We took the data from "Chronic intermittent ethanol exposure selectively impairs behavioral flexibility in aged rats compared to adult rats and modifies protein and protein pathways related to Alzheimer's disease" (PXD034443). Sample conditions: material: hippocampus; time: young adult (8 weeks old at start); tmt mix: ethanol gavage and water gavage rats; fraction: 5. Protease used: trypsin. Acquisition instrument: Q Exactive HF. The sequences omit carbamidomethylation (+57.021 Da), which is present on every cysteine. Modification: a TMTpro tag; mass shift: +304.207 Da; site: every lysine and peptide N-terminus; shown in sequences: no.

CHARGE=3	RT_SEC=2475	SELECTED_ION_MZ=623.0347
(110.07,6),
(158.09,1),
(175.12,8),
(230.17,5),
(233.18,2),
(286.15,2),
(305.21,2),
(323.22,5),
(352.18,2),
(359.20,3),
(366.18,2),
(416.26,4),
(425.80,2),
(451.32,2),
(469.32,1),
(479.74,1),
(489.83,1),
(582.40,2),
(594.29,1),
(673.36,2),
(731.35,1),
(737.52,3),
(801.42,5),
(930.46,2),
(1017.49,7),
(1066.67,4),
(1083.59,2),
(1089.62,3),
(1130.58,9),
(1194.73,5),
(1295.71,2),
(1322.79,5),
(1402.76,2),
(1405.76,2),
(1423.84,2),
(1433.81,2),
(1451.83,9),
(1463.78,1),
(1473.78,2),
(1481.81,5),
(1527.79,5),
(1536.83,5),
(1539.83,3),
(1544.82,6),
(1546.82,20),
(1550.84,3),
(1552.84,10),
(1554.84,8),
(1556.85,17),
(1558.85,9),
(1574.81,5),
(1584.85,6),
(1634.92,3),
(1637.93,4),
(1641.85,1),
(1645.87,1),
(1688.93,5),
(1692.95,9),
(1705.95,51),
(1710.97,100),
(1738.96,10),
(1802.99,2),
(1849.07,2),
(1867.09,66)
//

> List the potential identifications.
KLSEQQELQR
Confidence in the match: 99%

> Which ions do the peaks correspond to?
175.12 = y1, 416.26 = y3, 673.36 = y5, 801.42 = y6, 930.46 = y7, 1017.49 = y8, 1130.58 = y9, 737.52 = b1, 425.80 = b2^2, 469.32 = b3^2, 1066.67 = b4, 1194.73 = b5, 1322.79 = b6, 1451.83 = b7, 158.09 = y1-NH3, 286.15 = y2-NH3, 1423.84 = a7, 1867.09 = parent, 305.21 = intact tag

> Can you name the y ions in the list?
y1, y3, y5, y6, y7, y8 and y9.

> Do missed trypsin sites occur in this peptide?
The count is 1, after K1.

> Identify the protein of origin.
Spectrin repeat containing nuclear envelope protein 1 (Syne1, A0ABK0LEP2), residues 7928 to 7937 (not unique: other genes encoding it, 1).

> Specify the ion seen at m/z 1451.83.
For m/z 1451.83, the assignment is b7: the first 7 residues (KLSEQQE), charge 1+.